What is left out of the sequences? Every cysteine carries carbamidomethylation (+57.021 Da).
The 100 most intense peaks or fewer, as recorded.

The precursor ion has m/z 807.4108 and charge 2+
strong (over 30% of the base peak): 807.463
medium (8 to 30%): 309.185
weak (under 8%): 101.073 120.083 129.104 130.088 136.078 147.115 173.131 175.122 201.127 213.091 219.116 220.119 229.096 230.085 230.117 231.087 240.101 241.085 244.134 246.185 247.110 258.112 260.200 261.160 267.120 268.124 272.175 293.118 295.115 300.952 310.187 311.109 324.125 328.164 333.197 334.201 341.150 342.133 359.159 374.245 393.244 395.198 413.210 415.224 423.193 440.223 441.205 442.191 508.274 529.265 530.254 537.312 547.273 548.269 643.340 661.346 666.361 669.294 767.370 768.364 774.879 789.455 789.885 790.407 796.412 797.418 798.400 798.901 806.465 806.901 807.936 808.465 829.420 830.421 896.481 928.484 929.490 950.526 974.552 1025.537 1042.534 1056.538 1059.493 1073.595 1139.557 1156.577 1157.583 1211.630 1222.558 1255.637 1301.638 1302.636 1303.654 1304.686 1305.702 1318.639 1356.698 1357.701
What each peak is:
ion	m/z
y1	147.12
y2	261.16
y3	374.25
y4	537.31
y5	666.36
y6	829.42
y7	928.48
y8	1042.53
y9	1156.58
y11	1356.70
b2	258.11
b3	359.16
y1-H2O	129.10
y1-NH3	130.09
y2-NH3	244.13
y9-NH3	1139.56
b2-H2O	240.10
b2-NH3	241.09
b3-H2O	341.15
b3-NH3	342.13
b4-H2O	440.22
b4-NH3	441.21
b6-NH3	669.29
b7-NH3	768.36
b9-H2O	1059.49
b10-H2O	1222.56
a1	101.07
a2	230.12
p-H2O++	798.40
internal-TV-CO	173.13
internal-TV	201.13
internal-NN	229.10
internal-YE	293.12
internal-VNN	328.16
imm Y	136.08
p-H2O++ isotope	798.90
y6 isotope	830.42
y7 isotope	929.49
y9 isotope	1157.58
y11 isotope	1357.70
Best match: QETVNNVYEYLNK, highly likely
Mods: none
Formula: C71H108N18O25
Error: +20.9 ppm
Bond coverage: 11 of 12
From protein: ATP-dependent RNA helicase DbpA (dbpA, A0AAW9K190)
Protein positions: 253-265
Order not fixed by the main ion series: Q1-E2

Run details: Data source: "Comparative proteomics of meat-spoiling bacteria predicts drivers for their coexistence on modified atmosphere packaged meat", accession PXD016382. Digestion: trypsin. How were the spectra acquired? On Q Exactive HF-X, using HCD.